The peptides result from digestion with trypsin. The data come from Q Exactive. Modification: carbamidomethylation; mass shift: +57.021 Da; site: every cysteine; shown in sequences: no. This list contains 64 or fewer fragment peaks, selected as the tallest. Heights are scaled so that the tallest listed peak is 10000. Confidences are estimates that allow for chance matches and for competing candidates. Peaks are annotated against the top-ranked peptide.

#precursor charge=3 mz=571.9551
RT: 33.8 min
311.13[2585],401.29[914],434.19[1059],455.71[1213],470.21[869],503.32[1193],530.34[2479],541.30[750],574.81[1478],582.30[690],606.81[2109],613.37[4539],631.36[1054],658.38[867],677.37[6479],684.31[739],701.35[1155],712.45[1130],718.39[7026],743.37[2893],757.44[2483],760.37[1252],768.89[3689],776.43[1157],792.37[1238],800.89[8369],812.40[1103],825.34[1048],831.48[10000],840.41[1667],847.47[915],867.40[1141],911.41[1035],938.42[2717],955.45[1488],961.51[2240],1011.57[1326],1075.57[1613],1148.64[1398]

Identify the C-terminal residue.
Arginine, written R.

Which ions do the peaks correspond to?
401.29 = y3; 530.34 = y4; 677.37 = y5; 776.43 = y6; 847.47 = y7; 961.51 = y8; 1075.57 = y9; 606.81 = y10²⁺; 743.37 = y12²⁺; 800.89 = y13²⁺; 867.40 = b7; 434.19 = b7²⁺; 938.42 = b8; 613.37 = y5-CH4SO; 1011.57 = y9-CH4SO; 574.81 = y10-CH4SO²⁺; 768.89 = y13-CH4SO²⁺; 792.37 = y13-NH3²⁺

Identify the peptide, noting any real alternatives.
IDCIHNNAVM[+15.9949]ELLR (high)

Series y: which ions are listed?
y3, y4, y5, y6, y7, y8, y9, y10, y12 and y13.

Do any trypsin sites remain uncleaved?
There are none.

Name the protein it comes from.
Probable nucleolar protein 5-2 (NOP5-2, Q9MAB3), residues 103 to 116.

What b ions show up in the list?
b7 and b8.